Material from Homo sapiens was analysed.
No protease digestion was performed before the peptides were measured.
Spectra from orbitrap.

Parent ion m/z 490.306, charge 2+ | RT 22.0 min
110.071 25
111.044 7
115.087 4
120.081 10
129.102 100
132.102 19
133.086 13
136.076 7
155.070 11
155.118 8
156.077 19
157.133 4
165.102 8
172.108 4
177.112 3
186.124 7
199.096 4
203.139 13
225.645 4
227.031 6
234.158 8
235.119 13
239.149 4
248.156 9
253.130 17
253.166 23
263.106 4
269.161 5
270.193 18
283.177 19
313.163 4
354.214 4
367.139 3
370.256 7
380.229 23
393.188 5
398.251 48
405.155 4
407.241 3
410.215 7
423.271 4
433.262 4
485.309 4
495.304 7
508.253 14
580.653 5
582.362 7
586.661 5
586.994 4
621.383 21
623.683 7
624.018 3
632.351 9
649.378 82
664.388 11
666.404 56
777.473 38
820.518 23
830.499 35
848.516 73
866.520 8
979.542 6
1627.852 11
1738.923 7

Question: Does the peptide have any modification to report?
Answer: No modification to report.

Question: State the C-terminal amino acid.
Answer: Leucine or isoleucine, symbol L/I.

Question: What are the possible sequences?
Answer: IRQPPGKAL
Est. probability: 0.99

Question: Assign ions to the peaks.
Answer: y1 = 132.10, y2 = 203.14, y5 = 485.31, y6 = 582.36, y8 = 866.52, b2 = 270.19, b3 = 398.25, b4 = 495.30, b4++ = 248.16, b6 = 649.38, b7 = 777.47, b8 = 848.52, b2-NH3 = 253.17, b4-H2O++ = 239.15, b6-NH3 = 632.35, b8-H2O = 830.50, a3 = 370.26, a6 = 621.38, a8 = 820.52, GK internal = 186.12, PGK internal = 283.18, PGKA internal = 354.21, PPGK internal = 380.23

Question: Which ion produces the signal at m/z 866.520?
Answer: m/z 866.520: y8, the last 8 residues (RQPPGKAL), charge 1+.

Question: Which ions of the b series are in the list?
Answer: b2, b3, b4, b6, b7 and b8.